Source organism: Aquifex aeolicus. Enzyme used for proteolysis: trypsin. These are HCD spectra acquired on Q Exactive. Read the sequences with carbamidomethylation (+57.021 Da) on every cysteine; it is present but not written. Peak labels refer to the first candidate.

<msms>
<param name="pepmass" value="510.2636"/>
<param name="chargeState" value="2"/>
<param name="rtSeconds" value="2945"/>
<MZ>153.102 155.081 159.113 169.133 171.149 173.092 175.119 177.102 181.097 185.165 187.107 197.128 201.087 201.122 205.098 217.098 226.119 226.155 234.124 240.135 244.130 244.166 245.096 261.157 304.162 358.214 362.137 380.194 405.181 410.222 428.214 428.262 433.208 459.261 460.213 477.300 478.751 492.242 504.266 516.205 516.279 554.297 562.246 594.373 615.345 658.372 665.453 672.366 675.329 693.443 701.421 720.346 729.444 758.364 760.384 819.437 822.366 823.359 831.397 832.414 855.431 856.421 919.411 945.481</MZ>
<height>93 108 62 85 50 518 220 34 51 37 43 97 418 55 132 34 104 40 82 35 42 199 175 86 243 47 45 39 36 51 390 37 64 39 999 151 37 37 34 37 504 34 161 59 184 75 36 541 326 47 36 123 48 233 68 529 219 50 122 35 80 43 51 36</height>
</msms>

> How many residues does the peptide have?
It contains 10 residues.

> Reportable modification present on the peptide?
None.

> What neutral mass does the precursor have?
Evaluating 2 × (m/z − 1.00728) gives 1018.513 Da.

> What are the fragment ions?
244.166: y2 +PK, 358.214: y3 +N, 459.261: y4 +T, 516.279: y5 +G, 615.345: y6 +V, 672.366: y7 +G, 819.437: y8 +F, 410.222: y8^2+, 201.087: b2 +AE, 405.181: b4 +FG, 226.155: y2-H2O, 173.092: a2, 433.208: int. EFGV

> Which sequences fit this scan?
AEFGVGTNPK, firm

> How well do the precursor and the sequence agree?
The m/z calculates to 510.2615, so the error is +4.2 ppm.

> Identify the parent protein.
Uncharacterized protein (aq_492, O66782), residues 285 to 294.

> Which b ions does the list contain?
b2 and b4.

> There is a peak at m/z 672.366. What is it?
The m/z 672.366 peak is y7, meaning the last 7 residues (GVGTNPK), charge 1+.